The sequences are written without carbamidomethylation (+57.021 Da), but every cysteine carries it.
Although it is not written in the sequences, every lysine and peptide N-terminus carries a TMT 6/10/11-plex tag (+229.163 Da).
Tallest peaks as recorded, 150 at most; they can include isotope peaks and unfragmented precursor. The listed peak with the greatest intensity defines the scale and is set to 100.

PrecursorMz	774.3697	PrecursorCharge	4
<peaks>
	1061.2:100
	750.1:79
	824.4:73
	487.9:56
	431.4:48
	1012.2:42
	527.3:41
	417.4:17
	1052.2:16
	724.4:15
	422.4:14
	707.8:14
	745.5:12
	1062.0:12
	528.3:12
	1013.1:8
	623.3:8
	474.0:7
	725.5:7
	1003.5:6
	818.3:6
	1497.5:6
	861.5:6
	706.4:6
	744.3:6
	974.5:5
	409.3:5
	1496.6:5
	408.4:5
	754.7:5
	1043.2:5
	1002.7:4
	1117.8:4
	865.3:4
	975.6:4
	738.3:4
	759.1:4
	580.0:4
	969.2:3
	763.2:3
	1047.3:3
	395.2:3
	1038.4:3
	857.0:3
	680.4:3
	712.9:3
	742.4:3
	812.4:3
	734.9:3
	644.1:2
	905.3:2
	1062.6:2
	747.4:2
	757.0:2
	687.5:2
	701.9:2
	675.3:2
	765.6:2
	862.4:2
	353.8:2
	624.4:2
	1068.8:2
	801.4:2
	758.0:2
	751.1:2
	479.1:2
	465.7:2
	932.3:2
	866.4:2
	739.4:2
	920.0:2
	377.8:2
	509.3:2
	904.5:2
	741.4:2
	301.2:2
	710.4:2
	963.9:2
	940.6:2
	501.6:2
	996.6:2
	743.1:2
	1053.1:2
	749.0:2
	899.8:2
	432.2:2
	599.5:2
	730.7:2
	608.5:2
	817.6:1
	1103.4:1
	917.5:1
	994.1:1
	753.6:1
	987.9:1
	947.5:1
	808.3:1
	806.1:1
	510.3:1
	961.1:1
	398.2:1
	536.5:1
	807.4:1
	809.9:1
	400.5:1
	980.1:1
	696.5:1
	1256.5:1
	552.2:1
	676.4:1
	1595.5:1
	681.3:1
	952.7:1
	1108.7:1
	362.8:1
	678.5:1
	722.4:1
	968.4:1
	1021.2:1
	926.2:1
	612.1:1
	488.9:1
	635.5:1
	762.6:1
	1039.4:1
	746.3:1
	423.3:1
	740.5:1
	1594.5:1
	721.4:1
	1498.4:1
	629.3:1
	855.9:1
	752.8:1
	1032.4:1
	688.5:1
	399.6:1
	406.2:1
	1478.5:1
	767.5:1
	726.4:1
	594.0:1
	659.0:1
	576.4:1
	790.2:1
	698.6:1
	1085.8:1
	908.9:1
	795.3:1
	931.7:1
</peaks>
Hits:
1) APPQTHLPSGASSGTGSASATHGGGS(ph)PPGTR (prob. 0.98)
Molecular formula: C122[13C]4H202N40[15N]O48P
Backbone bonds with an ion: 9 of 30
From protein: Large proline-rich protein BAG6 (BAG6, P46379)
Organism: Homo sapiens
Annotation:
ion	m/z
b6-H2O++	422.4
b6++	431.4
b7++	487.9
y5+	527.3
y5+ isotope	528.3
b9++	580.0
b4+	623.3
b4+ isotope	624.4
b12++	687.5
b5-H2O+	706.4
y24+++	707.8
b5+	724.4
b5+ isotope	725.5
y25+++	745.5
precursor-H3PO4++++	750.1
y19-H3PO4++	812.4
b26-H3PO4+++	824.4
y9+	865.3
y9+ isotope	866.4
b7+	974.5
b7+ isotope	975.6
y23++ or y24-H3PO4++	1012.2
b21++	1047.3
y24-H2O++	1052.2
y24++	1061.2
y25-H3PO4++	1068.8

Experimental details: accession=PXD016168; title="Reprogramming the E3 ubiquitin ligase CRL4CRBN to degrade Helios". Sample source (organism): Homo sapiens. Sample details: run type: fraction series; strain: Jurkat; material: cells; health: T-cell acute lymphoblastic leukemia cell line; time: 4 hours; tmt channels: vehicle (DMSO) x3, ALV1 1 µM, ALV2 1 µM; fraction: 3. Proteins were cut into peptides with trypsin. How were the spectra acquired? On Orbitrap Fusion Lumos, using CID. Fragments were measured at unit resolution, so match them within 0.5 m/z.